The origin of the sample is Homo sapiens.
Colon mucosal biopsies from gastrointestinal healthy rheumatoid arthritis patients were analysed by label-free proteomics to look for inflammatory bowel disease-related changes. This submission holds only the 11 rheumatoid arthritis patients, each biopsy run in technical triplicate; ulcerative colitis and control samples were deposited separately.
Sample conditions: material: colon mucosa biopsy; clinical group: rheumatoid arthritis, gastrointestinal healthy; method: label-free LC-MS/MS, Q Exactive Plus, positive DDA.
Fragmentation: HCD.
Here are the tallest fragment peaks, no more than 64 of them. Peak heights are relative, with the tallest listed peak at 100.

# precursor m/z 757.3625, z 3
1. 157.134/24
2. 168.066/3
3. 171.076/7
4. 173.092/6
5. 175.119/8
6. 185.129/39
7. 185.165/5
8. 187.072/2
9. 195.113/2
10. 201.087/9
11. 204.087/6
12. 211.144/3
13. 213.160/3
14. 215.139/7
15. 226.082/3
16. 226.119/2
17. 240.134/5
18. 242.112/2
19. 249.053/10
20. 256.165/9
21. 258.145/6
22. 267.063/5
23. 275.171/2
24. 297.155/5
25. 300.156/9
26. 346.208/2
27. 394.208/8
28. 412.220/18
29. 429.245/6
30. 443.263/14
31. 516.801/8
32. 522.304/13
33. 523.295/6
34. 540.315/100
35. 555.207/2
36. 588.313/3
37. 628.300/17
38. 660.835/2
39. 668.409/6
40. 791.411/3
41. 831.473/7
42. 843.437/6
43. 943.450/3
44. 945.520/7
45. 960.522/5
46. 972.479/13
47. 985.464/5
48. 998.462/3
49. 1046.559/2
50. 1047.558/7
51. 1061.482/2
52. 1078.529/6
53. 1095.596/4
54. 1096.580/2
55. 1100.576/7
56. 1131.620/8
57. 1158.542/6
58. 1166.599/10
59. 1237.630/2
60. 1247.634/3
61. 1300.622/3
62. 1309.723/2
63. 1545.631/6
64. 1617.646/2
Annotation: 275.17 (y2), 346.21 (y3), 443.26 (y4), 540.32 (y5), 668.41 (y6), 831.47 (y7), 945.52 (y8), 1131.62 (y10), 185.13 (b2), 256.17 (b3), 628.30 (b6), 258.15 (y2-NH3), 523.30 (y5-NH3), 998.46 (y17-H2O++), 157.13 (a2), 173.09 (int AE-CO), 195.11 (int PP), 201.09 (int AE), 297.16 (int PAQ), 394.21 (int PPAQ)
Potential peptides:
1) IAAENEEDEHSVNYKPPAQK isolated at M+1, 80%
2) IAAEN(+0.98)EEDEHSVNYKPPAQK, 10%
The 1 Da shift has two readings: isotope or deamidation.
Organism: Homo sapiens